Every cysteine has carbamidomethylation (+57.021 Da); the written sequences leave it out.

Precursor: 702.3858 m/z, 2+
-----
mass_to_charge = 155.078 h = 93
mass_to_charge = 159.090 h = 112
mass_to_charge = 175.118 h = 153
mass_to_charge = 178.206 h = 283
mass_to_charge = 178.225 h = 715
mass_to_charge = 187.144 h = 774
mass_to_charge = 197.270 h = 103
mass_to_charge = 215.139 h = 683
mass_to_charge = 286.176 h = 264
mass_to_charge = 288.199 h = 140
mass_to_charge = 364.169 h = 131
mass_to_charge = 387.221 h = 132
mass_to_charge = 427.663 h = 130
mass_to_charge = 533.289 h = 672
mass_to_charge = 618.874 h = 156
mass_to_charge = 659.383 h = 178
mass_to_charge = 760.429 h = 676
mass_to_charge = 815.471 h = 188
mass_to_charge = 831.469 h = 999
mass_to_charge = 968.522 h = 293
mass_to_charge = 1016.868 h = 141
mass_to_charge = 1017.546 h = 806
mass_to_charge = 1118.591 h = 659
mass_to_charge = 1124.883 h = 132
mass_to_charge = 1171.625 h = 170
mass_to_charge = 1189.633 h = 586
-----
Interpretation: TLATWATK(gg)ELR
Confidence: 99%
Precursor mass error: +0.1 ppm | Matched intensity: 68% | Cleavages seen: 8 of 10 | Protein match: Importin subunit beta-1 (KPNB1, Q14974) | Neutral mass: 1402.757 Da
Annotation: 175.118 [y1]; 288.199 [y2]; 659.383 [y4]; 760.429 [y5]; 831.469 [y6]; 1017.546 [y7]; 1118.591 [y8]; 1189.633 [y9]; 215.139 [b2]; 286.176 [b3]; 387.221 [b4]; 1171.625 [y9-H2O]; 187.144 [a2]; 159.090 [imm(W)]

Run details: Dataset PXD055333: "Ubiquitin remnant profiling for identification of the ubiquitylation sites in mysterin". Source species: Homo sapiens. Experimental condition: strain: HEK293T; material: cells; genotype: mysterin RZ finger mutant (H4509A) overexpression; extract: K-ε-GG ubiquitin remnant peptide enrichment. The enzyme used for digestion was trypsin. Mass spectrometer Orbitrap Fusion Lumos, fragmentation HCD.